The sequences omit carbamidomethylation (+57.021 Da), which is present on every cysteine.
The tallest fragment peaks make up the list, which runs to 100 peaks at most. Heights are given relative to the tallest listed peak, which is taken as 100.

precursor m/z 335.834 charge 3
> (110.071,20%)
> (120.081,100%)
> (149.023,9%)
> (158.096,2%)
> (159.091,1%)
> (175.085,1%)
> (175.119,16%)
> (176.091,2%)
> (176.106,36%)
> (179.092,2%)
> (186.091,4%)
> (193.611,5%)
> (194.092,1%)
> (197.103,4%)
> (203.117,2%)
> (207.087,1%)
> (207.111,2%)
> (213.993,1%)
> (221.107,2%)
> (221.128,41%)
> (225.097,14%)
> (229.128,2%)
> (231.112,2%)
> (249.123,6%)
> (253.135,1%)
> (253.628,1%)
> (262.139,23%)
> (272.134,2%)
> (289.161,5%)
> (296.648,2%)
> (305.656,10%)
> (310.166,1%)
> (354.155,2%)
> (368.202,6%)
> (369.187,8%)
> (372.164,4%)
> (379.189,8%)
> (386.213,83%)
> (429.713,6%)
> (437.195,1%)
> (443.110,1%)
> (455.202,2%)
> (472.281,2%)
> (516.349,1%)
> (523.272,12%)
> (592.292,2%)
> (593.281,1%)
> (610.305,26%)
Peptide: FTFSHPNR
Reliability: very high
Modifications: none
Calculated mass: 1004.4828 Da
Explained intensity: 84%
Peaks accounted for: immonium H 110.071; immonium F 120.081; y1 175.119; y3^2+ 193.611; internal SH-CO 197.103; internal SH-H2O 207.087; a2 221.128; internal SH 225.097; b2-H2O 231.112; b2 249.123; y4-NH3^2+ 253.628; y4^2+ 262.139; y2-NH3 272.134; y2 289.161; y5-H2O^2+ 296.648; y5^2+ 305.656; internal FSH-H2O 354.155; y3-H2O 368.202; y3-NH3 369.187; internal FSH 372.164; y6^2+ 379.189; y3 386.213; y7^2+ 429.713; y4 523.272; y5-H2O 592.292; y5-NH3 593.281; y5 610.305

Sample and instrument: Sample source (organism): Homo sapiens. Fragmentation type: HCD.